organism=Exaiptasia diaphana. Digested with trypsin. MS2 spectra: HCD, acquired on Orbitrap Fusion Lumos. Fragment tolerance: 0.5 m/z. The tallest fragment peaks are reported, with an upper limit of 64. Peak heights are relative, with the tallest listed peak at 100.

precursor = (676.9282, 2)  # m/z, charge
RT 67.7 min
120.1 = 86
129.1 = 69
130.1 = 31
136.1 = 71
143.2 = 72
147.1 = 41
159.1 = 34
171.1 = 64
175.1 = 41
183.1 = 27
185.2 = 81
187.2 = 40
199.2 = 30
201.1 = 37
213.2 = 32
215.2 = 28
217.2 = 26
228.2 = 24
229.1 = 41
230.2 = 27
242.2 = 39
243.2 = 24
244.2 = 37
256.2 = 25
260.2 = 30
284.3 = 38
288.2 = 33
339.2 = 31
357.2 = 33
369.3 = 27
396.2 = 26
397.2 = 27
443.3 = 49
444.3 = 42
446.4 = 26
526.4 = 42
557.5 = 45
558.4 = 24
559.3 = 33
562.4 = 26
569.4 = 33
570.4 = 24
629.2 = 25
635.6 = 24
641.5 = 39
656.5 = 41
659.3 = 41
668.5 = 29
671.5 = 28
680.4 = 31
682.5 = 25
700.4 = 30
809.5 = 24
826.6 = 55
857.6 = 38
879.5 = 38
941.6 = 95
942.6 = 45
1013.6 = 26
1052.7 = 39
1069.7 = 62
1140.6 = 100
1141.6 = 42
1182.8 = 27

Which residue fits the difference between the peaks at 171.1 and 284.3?
The gap is 113.2, which matches leucine or isoleucine (L/I), residue mass 113.1.

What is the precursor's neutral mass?
1351.842 Da, found by subtracting 1.00728 from the m/z and multiplying the difference by 2.

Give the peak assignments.
y1 = 147.1, y2 = 260.2, y4 = 444.3, y5 = 557.5, y6 = 656.5, y8 = 826.6, y9 = 941.6, y10 = 1069.7, y11 = 1182.8, y12^2+ = 641.5, b2 = 171.1, b3 = 284.3, y1-18 = 129.1, y2-18 = 242.2, y8-17 = 809.5, a2 = 143.2, a3 = 256.2, y9 M+1 = 942.6

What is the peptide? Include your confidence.
AVIQDGLVLAILK - 99%

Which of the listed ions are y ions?
y1, y2, y4, y5, y6, y8, y9, y10, y11 and y12.

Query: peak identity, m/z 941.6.
The peak at m/z 941.6 is the ion y9, which here means the last 9 residues (DGLVLAILK), charge 1+.

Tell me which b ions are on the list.
b2 and b3.

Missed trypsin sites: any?
No.